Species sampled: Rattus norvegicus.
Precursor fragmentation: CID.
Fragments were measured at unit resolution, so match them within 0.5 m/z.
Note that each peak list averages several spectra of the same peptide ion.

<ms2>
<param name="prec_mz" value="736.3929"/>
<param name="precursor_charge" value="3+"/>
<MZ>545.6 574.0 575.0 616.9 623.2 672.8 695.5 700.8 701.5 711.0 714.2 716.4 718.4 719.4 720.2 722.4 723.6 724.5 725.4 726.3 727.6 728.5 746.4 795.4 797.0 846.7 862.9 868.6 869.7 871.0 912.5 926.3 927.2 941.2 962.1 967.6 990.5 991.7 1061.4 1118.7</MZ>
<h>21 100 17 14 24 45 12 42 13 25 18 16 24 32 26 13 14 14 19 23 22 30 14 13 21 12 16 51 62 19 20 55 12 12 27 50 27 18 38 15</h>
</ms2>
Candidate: GGIEIFVM(+15.99)VVGPQVNEPHIR (high, 90%)
Modifications: oxidation on M8
Chemical formula: C99H159N27O28S
Theoretical neutral mass: 2206.1569 Da
Share of listed intensity explained: 38%
Bonds covered: 7 of 19
Residues the ladder does not order: G1-I3, F6-V7, M8-V9, P12-R20
Annotated peaks: 574.0 [y10++]; 623.2 [y11++]; 746.4 [y13++]; 869.7 [y15++]; 926.3 [y16++]; 990.5 [y17++]; 716.4 [b7+]; 1061.4 [b10+]; 1118.7 [b11+]; 672.8 [y12++ or b13++]